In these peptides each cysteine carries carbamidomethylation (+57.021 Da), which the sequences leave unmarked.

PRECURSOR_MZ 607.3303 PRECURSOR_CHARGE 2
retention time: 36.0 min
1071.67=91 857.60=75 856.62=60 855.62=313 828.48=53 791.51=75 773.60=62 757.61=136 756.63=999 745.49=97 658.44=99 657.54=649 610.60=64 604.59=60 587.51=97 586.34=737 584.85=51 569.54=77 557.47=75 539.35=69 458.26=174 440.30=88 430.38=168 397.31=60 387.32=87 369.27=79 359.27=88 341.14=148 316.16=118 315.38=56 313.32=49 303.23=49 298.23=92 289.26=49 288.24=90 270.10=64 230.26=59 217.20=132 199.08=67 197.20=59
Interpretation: AASEVVAPTNVR, near certain, 99%
Mods: none; Formula: C51H88N16O18; Theoretical neutral mass: 1212.6463 Da; Intensity explained: 73%; Protein's organism: Deinococcus radiodurans; Neutral mass: 1212.646 Da; Residues whose order the peaks leave open: P8-R12
Peak labels:
y7: 756.63
y5: 586.34
y6: 657.54
y8: 855.62
b5: 458.26
a5: 430.38
b4-H2O: 341.14
y7+i: 757.61
y6+i: 658.44
y5+i: 587.51
y10: 1071.67
b4: 359.27
b5-H2O: 440.30
y5-NH3: 569.54
b6: 557.47
b6-H2O: 539.35
b7-H2O: 610.60
y8+i: 856.62
b3: 230.26

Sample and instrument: Protease: trypsin. MS2 fragmentation method: HCD. Fragment masses are of low resolution, good to about 0.5 m/z.